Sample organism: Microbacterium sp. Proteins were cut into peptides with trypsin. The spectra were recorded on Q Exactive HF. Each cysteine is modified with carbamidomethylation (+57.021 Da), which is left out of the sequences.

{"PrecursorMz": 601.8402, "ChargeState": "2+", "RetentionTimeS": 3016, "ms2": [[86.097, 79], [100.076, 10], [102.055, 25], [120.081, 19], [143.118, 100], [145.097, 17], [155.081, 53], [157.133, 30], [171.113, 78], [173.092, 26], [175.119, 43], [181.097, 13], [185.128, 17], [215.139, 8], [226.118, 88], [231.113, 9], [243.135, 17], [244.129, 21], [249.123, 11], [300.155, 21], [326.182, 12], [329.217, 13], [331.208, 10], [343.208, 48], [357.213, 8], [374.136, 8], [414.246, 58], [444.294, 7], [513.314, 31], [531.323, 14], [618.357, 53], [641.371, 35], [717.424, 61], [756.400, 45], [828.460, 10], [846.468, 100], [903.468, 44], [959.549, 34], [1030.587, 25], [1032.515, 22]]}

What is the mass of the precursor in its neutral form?
It comes to 1201.666 Da, via (m/z − 1.00728) × 2.

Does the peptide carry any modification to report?
No, nothing to report.

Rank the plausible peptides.
ATAIEVSSLGVR (99%)

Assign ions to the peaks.
* 86.097 = L/I immonium
* 102.055 = E immonium
* 145.097 = a2
* 155.081 = b2-H2O
* 157.133 = AI-CO internal
* 173.092 = b2
* 175.119 = y1
* 185.128 = AI internal
* 215.139 = IE-CO internal
* 226.118 = b3-H2O
* 243.135 = IE internal
* 244.129 = b3
* 329.217 = a4
* 331.208 = y3
* 357.213 = b4
* 444.294 = y4
* 513.314 = y5-H2O
* 531.323 = y5
* 618.357 = y6
* 717.424 = y7
* 828.460 = y8-H2O
* 846.468 = y8
* 959.549 = y9
* 1030.587 = y10
Looks chimeric with: GLEFDQVAPAR (2+), giving b2 171.113, b3 300.155, y3 343.208, y4 414.246, y6 641.371, y7 756.400, y8 903.468, y9 1032.515